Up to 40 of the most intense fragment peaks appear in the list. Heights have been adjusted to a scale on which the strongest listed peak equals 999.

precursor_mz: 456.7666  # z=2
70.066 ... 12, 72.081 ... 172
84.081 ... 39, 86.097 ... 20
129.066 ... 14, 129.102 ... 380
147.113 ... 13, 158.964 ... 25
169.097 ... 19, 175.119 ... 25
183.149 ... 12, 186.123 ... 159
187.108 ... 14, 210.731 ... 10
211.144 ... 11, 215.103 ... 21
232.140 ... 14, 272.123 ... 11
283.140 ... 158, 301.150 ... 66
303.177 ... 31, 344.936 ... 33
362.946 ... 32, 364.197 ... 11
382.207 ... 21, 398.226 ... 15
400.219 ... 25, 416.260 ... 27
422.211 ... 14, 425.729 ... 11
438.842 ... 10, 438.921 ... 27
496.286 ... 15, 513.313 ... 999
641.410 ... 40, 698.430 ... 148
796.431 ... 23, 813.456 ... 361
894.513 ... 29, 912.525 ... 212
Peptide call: VN(deam)GKPIAGR
ID confidence: 0.99
Other candidates: none close
Mods: deamidation on N2
Calculated mass: 911.5189 Da
Mass error: -0.2 ppm
Bond coverage: 8 of 8
From protein: Peptidase (NVIE_000010, A0A060HLW8)
Protein positions: 272-280
Measured neutral mass: 911.519 Da
Residues the ladder does not order: none
Identified fragments: y1+ (175.12) | y2+ (232.14) | y3+ (303.18) | y4+ (416.26) | y5+ (513.31) | y6+ (641.41) | y7+ (698.43) | y8+ (813.46) | b2+ (215.10) | b3+ (272.12) | b4+ (400.22) | y5-NH3+ (496.29) | y8-NH3+ (796.43) | b4-H2O+ (382.21) | a2+ (187.11) | precursor+ (912.53) | internal AG (129.07) | internal PI-CO (183.15) | internal GK (186.12) | internal PI (211.14) | internal N(deam)GK (301.15) | P immonium (70.07) | V immonium (72.08) | K-NH3 immonium (84.08) | L/I immonium (86.10)

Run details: organism=Nitrososphaera viennensis EN76. Sample details: strain: EN76; material: membrane fraction; medium: freshwater medium with ammonium chloride and pyruvate; setting: continuous bioreactor culture; extract: n-dodecyl-beta-D-maltoside solubilised membrane proteins, gel bands. Proteolytic enzyme: trypsin. Mass spectrometer used: Q Exactive HF. Charge deconvolution was applied to those fragments whose charge was readable.